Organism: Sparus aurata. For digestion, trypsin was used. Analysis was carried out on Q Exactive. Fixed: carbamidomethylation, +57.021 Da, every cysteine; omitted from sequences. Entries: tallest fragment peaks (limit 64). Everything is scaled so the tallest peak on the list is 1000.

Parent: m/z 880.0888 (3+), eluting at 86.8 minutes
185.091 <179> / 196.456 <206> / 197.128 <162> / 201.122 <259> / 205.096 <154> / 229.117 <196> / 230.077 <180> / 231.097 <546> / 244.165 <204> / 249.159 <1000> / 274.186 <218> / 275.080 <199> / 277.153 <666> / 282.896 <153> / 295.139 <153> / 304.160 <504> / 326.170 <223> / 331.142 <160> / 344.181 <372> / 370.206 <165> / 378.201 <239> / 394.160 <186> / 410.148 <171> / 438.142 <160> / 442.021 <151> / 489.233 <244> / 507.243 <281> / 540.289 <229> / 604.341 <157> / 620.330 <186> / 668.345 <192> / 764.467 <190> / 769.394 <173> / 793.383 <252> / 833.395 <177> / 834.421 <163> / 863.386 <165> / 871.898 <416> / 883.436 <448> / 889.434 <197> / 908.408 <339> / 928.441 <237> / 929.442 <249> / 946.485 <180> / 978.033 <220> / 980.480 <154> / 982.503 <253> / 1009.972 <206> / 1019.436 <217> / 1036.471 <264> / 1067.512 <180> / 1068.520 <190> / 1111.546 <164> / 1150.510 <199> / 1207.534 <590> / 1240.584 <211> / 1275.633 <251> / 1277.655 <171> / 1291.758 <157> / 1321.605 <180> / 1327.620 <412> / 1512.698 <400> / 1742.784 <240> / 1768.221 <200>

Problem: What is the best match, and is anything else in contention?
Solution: IYTELYITEGQSEEVNTQHEVR
How sure: firm
Other contenders: none

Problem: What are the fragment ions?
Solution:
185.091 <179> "n/a" / 196.456 <206> "n/a" / 197.128 <162> "n/a" / 201.122 <259> "int. EV-CO" / 205.096 <154> "n/a" / 229.117 <196> "int. EV" / 230.077 <180> "n/a" / 231.097 <546> "int. TE" / 244.165 <204> "n/a" / 249.159 <1000> "a2+" / 274.186 <218> "y2+" / 275.080 <199> "n/a" / 277.153 <666> "b2+" / 282.896 <153> "n/a" / 295.139 <153> "n/a" / 304.160 <504> "n/a" / 326.170 <223> "int. TEL-H2O" / 331.142 <160> "n/a" / 344.181 <372> "int. TEL" / 370.206 <165> "n/a" / 378.201 <239> "b3+" / 394.160 <186> "int. YTE" / 410.148 <171> "n/a" / 438.142 <160> "n/a" / 442.021 <151> "n/a" / 489.233 <244> "b4-H2O+" / 507.243 <281> "b4+" / 540.289 <229> "y4+" / 604.341 <157> "n/a" / 620.330 <186> "b5+" / 668.345 <192> "y5+" / 764.467 <190> "n/a" / 769.394 <173> "y6+" / 793.383 <252> "n/a" / 833.395 <177> "n/a" / 834.421 <163> "n/a" / 863.386 <165> "y15-NH3++" / 871.898 <416> "y15++" / 883.436 <448> "y7+" / 889.434 <197> "n/a" / 908.408 <339> "n/a" / 928.441 <237> "y16++" / 929.442 <249> "n/a" / 946.485 <180> "n/a" / 978.033 <220> "n/a" / 980.480 <154> "n/a" / 982.503 <253> "y8+" / 1009.972 <206> "y17++" / 1019.436 <217> "n/a" / 1036.471 <264> "n/a" / 1067.512 <180> "n/a" / 1068.520 <190> "n/a" / 1111.546 <164> "y9+" / 1150.510 <199> "n/a" / 1207.534 <590> "n/a" / 1240.584 <211> "y10+" / 1275.633 <251> "n/a" / 1277.655 <171> "n/a" / 1291.758 <157> "n/a" / 1321.605 <180> "n/a" / 1327.620 <412> "y11+" / 1512.698 <400> "y13+" / 1742.784 <240> "y15+" / 1768.221 <200> "n/a"

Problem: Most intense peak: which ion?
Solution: The peak at m/z 249.159 comes from a2+, that is, the first 2 residues (IY), charge 1+, minus CO.

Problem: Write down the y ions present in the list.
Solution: y2, y4, y5, y6, y7, y8, y9, y10, y11, y13, y15, y16 and y17.

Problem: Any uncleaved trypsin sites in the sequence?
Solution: There are none.